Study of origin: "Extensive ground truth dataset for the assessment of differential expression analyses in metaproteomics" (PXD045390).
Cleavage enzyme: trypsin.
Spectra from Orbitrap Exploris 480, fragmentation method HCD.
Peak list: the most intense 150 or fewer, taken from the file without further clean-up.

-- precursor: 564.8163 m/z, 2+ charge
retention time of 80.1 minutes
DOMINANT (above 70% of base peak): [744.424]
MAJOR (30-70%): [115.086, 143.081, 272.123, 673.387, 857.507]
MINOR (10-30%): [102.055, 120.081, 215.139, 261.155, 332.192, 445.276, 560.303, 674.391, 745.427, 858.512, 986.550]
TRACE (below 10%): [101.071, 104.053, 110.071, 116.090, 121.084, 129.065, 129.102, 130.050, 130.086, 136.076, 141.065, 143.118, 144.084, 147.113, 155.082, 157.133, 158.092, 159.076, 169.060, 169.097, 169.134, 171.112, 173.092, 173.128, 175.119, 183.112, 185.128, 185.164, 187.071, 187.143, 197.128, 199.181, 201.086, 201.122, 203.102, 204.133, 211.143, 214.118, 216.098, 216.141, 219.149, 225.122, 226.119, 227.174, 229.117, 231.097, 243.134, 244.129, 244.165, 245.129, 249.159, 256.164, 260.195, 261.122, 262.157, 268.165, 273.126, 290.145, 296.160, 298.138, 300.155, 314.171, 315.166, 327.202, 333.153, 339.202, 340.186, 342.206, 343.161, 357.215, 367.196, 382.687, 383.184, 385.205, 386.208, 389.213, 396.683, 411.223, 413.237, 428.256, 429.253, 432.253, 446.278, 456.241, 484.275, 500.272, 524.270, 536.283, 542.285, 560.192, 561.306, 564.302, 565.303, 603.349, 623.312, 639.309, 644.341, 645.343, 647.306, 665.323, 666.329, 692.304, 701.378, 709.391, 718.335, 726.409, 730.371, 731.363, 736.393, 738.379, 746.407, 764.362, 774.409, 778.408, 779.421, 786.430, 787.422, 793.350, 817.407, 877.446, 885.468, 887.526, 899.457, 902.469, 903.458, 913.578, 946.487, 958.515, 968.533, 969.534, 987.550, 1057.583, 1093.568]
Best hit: AAEIALDLAGGK
Certainty: confident
Molecular formula: C49H85N13O17; Stretches of unproven order: none
Annotation: 147.113 -> y1 | 204.133 -> y2 | 261.155 -> y3 | 332.192 -> y4 | 445.276 -> y5 | 560.303 -> y6 | 673.387 -> y7 | 744.424 -> y8 | 857.507 -> y9 | 429.253 -> y9 2+ | 986.550 -> y10 | 1057.583 -> y11 | 143.081 -> b2 | 272.123 -> b3 | 385.205 -> b4 | 456.241 -> b5 | 129.102 -> y1-H2O | 130.086 -> y1-NH3 | 315.166 -> y4-NH3 | 726.409 -> y8-H2O | 968.533 -> y10-H2O | 367.196 -> b4-H2O | 115.086 -> a2 | 244.129 -> a3 | 357.215 -> a4 | 101.071 -> int AG-CO | 129.065 -> int AG | 157.133 -> int IA-CO | 173.092 -> int AE-CO | 185.128 -> int IA | 201.086 -> int AE | 201.122 -> int LD-CO | 215.139 -> int EI-CO | 225.122 -> int EI-H2O | 229.117 -> int LD | 243.134 -> int EI | 296.160 -> int AEI-H2O | 300.155 -> int ALD | 314.171 -> int AEI | 413.237 -> int IALD | 102.055 -> immonium E | 116.090 -> a2 13C | 144.084 -> b2 13C | 216.141 -> int EI-CO 13C | 245.129 -> a3 13C | 262.157 -> y3 13C | 273.126 -> b3 13C | 386.208 -> b4 13C | 446.278 -> y5 13C | 561.306 -> y6 13C | 674.391 -> y7 13C | 745.427 -> y8 13C | 858.512 -> y9 13C | 969.534 -> y10-H2O 13C | 987.550 -> y10 13C